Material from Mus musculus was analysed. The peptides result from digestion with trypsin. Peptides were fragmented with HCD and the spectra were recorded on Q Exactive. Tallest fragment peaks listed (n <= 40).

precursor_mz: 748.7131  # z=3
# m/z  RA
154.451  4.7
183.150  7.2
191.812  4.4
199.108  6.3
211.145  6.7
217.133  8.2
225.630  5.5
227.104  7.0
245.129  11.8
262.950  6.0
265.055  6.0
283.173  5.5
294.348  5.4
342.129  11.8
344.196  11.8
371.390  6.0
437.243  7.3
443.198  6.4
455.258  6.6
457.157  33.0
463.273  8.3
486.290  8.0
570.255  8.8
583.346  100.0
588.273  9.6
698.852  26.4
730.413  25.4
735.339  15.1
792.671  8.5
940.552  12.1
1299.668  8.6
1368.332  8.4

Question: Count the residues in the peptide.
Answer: Number of residues: 19.

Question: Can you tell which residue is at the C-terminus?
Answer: It is lysine (K).

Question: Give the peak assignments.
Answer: y4 (486.290); y5 +P (583.346); y6 +F (730.413); y8 +PL (940.552); y11 +EDD (1299.668); y12++ +P (698.852); b3 +EDP (342.129); b5 +FV (588.273); b6 +F (735.339); y5-H2O++ (283.173); b5-H2O (570.255); IP-CO internal (183.150); PE-CO internal (199.108); IP internal (211.145); PF-CO internal (217.133); PE internal (227.104); PF internal (245.129); PFV internal (344.196); PPIE internal (437.243); PEDD internal (457.157)

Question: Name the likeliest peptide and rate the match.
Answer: EDPFVFIPEDDPLFPPIEK (near certain)